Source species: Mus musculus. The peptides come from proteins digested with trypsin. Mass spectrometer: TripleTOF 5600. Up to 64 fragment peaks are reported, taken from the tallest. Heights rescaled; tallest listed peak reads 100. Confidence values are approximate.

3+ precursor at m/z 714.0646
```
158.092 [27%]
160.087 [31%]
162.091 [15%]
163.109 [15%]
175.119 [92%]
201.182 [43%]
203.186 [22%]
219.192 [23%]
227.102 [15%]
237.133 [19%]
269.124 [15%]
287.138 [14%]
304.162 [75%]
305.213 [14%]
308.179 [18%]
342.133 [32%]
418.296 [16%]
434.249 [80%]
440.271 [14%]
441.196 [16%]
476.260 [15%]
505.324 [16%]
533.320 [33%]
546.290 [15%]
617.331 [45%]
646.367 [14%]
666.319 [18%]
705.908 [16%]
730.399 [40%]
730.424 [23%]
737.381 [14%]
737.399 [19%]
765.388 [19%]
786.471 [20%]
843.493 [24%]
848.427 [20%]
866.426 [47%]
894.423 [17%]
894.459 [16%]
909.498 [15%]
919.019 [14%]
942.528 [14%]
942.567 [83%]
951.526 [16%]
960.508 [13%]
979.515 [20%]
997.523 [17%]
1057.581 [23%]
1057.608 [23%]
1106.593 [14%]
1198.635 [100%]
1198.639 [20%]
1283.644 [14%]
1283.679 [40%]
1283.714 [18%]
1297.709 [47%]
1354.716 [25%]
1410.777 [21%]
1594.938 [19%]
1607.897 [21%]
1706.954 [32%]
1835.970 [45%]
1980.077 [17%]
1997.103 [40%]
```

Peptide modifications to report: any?
Yes, modified as follows: an iTRAQ 8-plex tag on the N-terminus.

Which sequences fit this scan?
  [iTRAQ8plex]-EVPRAPEDVILALEER (99%)

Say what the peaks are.
1198.635 [b(8)+] | 175.119 [y(1)+] | 942.567 [y(8)+] | 434.249 [b(1)+] | 304.162 [y(2)+] | 1297.709 [b(9)+] | 617.331 [y(5)+] | 1283.679 [y(11)+] | 730.399 [y(6)+] | 533.320 [b(2)+] | 1706.954 [y(15)+] | 158.092 [y(1)-NH3+] | 1354.716 [y(12)+] | 843.493 [y(7)+] | 1057.581 [y(9)+] | 1410.777 [b(10)+] | 1607.897 [y(14)+] | 786.471 [b(4)+] | 1594.938 [b(12)+] | 666.319 [int PRAPED] | 705.908 [b(10)++] | 441.196 [int PEDV] | 505.324 [a(2)+] | 546.290 [y(4)+] | 227.102 [int PE] | 287.138 [y(2)-NH3+] | 919.019 [b(14)++] | 305.213 [tag ion]